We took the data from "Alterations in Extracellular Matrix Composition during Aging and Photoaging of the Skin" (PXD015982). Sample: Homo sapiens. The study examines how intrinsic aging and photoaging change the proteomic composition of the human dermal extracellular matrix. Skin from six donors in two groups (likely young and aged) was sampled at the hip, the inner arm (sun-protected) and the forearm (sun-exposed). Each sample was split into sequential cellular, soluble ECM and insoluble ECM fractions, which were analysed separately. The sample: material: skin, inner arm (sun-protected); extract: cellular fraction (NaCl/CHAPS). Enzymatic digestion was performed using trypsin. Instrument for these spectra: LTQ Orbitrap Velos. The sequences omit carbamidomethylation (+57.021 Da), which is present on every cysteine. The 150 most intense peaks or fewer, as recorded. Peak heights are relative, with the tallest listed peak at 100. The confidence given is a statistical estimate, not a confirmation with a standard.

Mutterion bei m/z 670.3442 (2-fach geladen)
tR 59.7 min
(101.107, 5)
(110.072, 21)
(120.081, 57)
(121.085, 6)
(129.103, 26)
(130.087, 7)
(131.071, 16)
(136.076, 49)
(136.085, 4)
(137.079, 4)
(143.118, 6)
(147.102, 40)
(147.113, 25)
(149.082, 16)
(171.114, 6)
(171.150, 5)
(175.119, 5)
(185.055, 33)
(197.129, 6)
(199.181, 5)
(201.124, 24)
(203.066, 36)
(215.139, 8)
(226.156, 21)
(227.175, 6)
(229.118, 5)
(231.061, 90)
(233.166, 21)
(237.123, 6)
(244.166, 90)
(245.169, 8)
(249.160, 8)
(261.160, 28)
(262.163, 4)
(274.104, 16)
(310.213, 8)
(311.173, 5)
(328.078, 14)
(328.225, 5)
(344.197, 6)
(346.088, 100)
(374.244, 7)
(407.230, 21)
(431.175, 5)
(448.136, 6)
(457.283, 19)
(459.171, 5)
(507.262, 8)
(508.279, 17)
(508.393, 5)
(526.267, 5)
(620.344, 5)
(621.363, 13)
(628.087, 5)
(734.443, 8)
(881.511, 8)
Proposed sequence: DDDIFIITYPK, almost certain
Mods: none; Error: +2.3 ppm; Bonds covered: 9 of 10; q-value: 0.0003; Neutral mass: 1338.674 Da; Order not shown by the fragments: none
Ion assignments: K immonium = 101.107 | F immonium = 120.081 | F immonium M+1 = 121.085 | y1-H2O = 129.103 | y1-NH3 = 130.087 | Y immonium = 136.076 | Y immonium M+1 = 137.079 | y1 = 147.113 | internal IT-H2O = 197.129 | internal II-CO = 199.181 | internal DI-CO = 201.124 | a2 = 203.066 | internal IT = 215.139 | y2-H2O = 226.156 | internal II = 227.175 | internal DI = 229.118 | b2 = 231.061 | internal IF-CO = 233.166 | y2 = 244.166 | y2 M+1 = 245.169 | internal IF = 261.160 | internal IF M+1 = 262.163 | internal IIT-H2O = 310.213 | b3-H2O = 328.078 | internal IIT = 328.225 | b3 = 346.088 | internal IFI = 374.244 | y3 = 407.230 | a4 = 431.175 | b4 = 459.171 | y4 = 508.279 | y5 = 621.363 | y6 = 734.443 | y7 = 881.511